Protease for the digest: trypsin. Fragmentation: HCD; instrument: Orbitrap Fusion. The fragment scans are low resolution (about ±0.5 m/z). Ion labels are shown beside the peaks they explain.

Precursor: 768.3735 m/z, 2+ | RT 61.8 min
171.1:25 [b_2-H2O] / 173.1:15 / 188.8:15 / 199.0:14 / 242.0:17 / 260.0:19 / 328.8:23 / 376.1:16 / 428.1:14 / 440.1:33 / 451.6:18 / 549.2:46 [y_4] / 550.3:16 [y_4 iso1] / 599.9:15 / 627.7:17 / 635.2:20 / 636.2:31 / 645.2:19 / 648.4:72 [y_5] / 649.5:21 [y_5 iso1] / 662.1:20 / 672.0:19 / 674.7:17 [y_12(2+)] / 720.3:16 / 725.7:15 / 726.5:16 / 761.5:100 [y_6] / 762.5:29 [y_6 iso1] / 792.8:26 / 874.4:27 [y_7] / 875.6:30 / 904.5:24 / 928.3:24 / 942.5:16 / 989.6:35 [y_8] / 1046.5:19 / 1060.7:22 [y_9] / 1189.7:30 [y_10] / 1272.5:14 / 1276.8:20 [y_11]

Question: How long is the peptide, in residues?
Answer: 14 residues long.

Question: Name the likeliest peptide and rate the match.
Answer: TSASEADILVNMER, probability 99%

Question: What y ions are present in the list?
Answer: y4, y5, y6, y7, y8, y9, y10, y11 and y12.

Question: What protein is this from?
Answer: L,D-transpeptidase family protein (KEC54_15465, A0AAX3WBC5), residues 357 to 370.

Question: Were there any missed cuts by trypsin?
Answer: Missed sites: 0.